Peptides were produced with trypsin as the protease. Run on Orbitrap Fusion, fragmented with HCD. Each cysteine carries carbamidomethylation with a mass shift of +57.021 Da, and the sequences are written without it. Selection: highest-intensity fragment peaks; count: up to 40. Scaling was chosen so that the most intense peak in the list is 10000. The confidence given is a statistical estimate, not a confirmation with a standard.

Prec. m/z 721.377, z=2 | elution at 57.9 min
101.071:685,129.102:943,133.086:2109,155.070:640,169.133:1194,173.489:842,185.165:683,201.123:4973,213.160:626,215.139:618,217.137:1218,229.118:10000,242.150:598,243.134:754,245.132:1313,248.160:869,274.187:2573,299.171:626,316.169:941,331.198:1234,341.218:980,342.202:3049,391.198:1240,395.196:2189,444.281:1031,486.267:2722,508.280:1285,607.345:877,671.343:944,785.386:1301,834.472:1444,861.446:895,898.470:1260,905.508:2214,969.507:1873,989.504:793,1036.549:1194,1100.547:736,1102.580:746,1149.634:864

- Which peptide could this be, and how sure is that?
  VELMALNYLM[Oxidation]TK
Confidence: 0.99
Alternative assignments: none found

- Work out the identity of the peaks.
  129.102 y1-H2O
201.123 a2
215.139 internal-EL-CO
217.137 internal-LM-CO
229.118 b2
243.134 internal-EL
245.132 internal-LM
248.160 y2
299.171 internal-ALN
316.169 internal-LMA
331.198 y3-CH4SO
342.202 b3
391.198 internal-LNY
395.196 y3
444.281 y4-CH4SO
508.280 y4
607.345 y5-CH4SO
671.343 y5
785.386 y6
834.472 y7-CH4SO
898.470 y7
905.508 y8-CH4SO
969.507 y8
1036.549 y9-CH4SO
1100.547 y9
1149.634 y10-CH4SO

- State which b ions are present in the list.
  b2 and b3.

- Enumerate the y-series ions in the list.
  y2, y3, y4, y5, y6, y7, y8 and y9.

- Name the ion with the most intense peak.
  Ion b2 is the peak at m/z 229.118: the first 2 residues (VE), charge 1+.

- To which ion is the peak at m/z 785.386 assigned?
  The annotation at m/z 785.386 is y6, which stands for the last 6 residues (NYLMTK), charge 1+.